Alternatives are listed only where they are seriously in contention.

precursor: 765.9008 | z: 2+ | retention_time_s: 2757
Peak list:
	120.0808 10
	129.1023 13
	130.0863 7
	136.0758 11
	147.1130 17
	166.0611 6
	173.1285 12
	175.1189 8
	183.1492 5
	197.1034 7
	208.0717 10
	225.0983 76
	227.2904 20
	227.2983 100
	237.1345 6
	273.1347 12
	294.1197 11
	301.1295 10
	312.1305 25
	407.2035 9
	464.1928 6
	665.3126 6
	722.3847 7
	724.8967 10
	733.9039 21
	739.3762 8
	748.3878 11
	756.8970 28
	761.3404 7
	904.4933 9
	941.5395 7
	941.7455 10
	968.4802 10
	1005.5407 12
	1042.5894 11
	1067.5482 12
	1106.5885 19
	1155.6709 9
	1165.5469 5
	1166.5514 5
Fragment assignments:
* 175.1189 = y1
* 197.1034 = a2
* 225.0983 = b2
* 294.1197 = b3-H2O
* 312.1305 = b3
* 407.2035 = b4-H2O
* 722.3847 = y12++
* 733.9039 = parent-CH4SO++
* 756.8970 = parent-H2O++
* 904.4933 = y7
* 941.5395 = y8-CH4SO
* 1005.5407 = y8
* 1042.5894 = y9-CH4SO
* 1106.5885 = y9
* 1155.6709 = y10-CH4SO
Match: SHSLTTNIM[+15.9949]EILR (0.99)
PTMs: oxidation on M9
Chemical formula: C64H111N19O22S
Calculated monoisotopic mass: 1529.7872 Da
Mass error: -0.1 ppm
Intensity explained: 44%
Bonds covered: 7 of 12
Stretches of unproven order: N7-L12

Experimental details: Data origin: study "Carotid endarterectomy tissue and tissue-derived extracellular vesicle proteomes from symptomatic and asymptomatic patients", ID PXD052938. The analysed material came from Homo sapiens. The protease here was trypsin. Measured on Orbitrap Exploris 480 (HCD).